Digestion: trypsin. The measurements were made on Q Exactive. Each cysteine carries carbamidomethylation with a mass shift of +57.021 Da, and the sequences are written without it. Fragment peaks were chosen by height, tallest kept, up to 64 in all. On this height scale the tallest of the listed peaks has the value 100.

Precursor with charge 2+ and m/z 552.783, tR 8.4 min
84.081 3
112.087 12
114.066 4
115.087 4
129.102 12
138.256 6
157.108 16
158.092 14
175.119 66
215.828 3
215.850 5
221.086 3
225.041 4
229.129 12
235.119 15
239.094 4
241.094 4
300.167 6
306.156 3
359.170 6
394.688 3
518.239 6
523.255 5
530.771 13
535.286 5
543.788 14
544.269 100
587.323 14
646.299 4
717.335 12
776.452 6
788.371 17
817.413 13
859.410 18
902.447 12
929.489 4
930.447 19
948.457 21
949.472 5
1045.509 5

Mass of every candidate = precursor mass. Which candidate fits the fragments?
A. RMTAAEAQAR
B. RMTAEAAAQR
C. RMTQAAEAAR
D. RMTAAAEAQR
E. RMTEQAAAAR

Select E (RMTEQAAAAR).

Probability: 0.99
Peak annotations: 112.09 (imm(R-NH3)); 157.11 (y1-H2O); 158.09 (y1-NH3); 175.12 (y1); 229.13 (y2-NH3); 300.17 (y3-NH3); 359.17 (b6++); 394.69 (b7++); 518.24 (b4); 544.27 (prec-NH3++); 587.32 (y6); 646.30 (b5); 717.34 (b6); 788.37 (b7); 817.41 (y8); 859.41 (b8); 902.45 (a9); 930.45 (b9); 948.46 (y9)